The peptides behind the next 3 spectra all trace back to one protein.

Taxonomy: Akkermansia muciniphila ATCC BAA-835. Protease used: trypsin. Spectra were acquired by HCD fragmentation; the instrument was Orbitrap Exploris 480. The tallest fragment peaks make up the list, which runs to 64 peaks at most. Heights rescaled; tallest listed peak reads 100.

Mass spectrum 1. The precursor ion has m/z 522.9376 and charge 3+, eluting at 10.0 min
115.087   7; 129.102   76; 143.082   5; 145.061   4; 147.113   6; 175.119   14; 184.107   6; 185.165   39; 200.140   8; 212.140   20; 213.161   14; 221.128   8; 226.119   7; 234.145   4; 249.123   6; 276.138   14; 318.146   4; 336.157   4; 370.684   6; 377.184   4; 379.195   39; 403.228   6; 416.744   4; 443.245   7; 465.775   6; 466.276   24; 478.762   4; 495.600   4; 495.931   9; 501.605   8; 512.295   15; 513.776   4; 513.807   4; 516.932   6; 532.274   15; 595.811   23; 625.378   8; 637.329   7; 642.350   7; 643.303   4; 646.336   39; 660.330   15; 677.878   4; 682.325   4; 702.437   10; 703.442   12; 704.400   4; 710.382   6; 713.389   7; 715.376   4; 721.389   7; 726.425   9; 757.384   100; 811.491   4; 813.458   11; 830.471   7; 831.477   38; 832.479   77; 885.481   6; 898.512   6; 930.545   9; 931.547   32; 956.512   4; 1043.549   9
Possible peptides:
  M(+15.99)KTFSAKPQEVER [99%]
Peak identities:
  757.384 y6
  379.195 y6(2+)
  646.336 y11(2+)
  595.811 y10(2+)
  212.140 b2-CH4SO
  532.274 y4
  660.330 y5
  276.138 b2
  175.119 y1
  1043.549 y9
  501.605 precursor-CH4SO(3+)
  443.245 y7(2+)
  637.329 y11-H2O(2+)
  710.382 y12(2+)
  516.932 precursor-H2O(3+)
  885.481 y7
  403.228 y3
  370.684 y6-NH3(2+)
  377.184 b3
  956.512 y8
  336.157 internal TFS
  643.303 y5-NH3
  478.762 y8(2+)
  318.146 internal TFS-H2O
  682.325 b6

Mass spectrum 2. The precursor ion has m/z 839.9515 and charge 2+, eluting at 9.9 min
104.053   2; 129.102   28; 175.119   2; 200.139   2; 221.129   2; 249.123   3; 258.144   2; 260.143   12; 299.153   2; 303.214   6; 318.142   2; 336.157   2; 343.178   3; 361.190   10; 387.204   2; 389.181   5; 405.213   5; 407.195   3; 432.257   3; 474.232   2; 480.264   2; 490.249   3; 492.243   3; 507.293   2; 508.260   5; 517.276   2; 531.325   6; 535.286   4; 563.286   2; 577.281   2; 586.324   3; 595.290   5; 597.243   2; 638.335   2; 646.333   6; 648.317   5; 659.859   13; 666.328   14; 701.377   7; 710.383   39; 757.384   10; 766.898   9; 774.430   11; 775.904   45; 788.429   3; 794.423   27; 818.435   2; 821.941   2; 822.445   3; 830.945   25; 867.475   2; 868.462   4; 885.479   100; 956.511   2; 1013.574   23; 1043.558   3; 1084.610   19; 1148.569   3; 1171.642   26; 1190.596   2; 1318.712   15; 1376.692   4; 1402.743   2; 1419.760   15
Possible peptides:
  MKTFSAKPQEVERK [99%]
Peak identities:
  885.479 y7
  710.383 y12(2+)
  129.102 y1-H2O
  794.423 b7
  1171.642 y10
  830.945 precursor-H2O(2+)
  1013.574 y8
  1084.610 y9
  1419.760 y12
  1318.712 y11
  666.328 b6
  659.859 y11(2+)
  260.143 b2
  774.430 y13(2+)
  361.190 b3
  766.898 b13(2+)
  701.377 y12-H2O(2+)
  303.214 y2
  531.325 y4
  648.317 b6-H2O
  508.260 b4
  595.290 b5
  1376.692 b12
  586.324 y10(2+)
  407.195 internal TFSA
  490.249 b4-H2O
  432.257 y3
  343.178 b3-H2O
  1148.569 b10
  788.429 y6
  249.123 internal TF
  480.264 a4
  867.475 y7-H2O
  577.281 b5-H2O
  221.129 internal TF-CO
  336.157 internal TFS
  638.335 a6
  104.053 Imm-M
  1402.743 y12-NH3
  318.142 internal TFS-H2O
  200.139 internal AK
  507.293 y8(2+)

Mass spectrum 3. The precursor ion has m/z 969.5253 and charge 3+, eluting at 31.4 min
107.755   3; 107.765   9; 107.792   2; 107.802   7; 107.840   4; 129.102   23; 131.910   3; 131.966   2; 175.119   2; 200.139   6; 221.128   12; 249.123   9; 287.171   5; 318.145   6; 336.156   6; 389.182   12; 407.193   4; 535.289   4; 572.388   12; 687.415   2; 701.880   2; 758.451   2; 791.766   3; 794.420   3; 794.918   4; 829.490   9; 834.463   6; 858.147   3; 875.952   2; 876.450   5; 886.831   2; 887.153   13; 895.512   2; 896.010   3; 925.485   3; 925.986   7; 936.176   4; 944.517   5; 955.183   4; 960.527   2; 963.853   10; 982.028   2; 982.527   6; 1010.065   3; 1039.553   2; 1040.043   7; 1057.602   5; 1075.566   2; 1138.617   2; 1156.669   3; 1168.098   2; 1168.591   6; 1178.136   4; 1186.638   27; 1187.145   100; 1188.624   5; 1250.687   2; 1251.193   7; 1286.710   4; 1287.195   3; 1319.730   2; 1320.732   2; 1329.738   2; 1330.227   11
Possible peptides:
  TFSAKPQEVERKWYVIDAADKVLGR [99%]
Peak identities:
  1186.638 y20(2+)
  389.182 b4-H2O
  221.128 a2
  572.388 y5
  963.853 precursor-NH3(3+)
  249.123 b2
  829.490 y8
  925.986 b15(2+)+i
  336.156 b3
  318.145 b3-H2O
  944.517 y9
  876.450 b14(2+)+i
  287.171 internal SAK
  1057.602 y10
  407.193 b4
  794.918 b13(2+)+i
  535.289 b5
  1178.136 y20-NH3(2+)
  896.010 y15(2+)+i
  925.485 b15(2+)
  1156.669 y11
  794.420 b13(2+)
  875.952 b14(2+)
  1320.732 y12+i
  758.451 y7
  982.028 b16(2+)
  1319.730 y12
  895.512 y15(2+)
  175.119 y1
  687.415 y6
  1250.687 y21(2+)
  1168.098 b20(2+)

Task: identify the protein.
Large ribosomal subunit protein uL13 (rplM, B2URH4).

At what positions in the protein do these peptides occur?
MKTFSAKPQEVER (1-13), MKTFSAKPQEVERK (1-14), TFSAKPQEVERKWYVIDAADKVLGR (3-27).

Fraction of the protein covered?
A total of 27 of 142 residues (19%).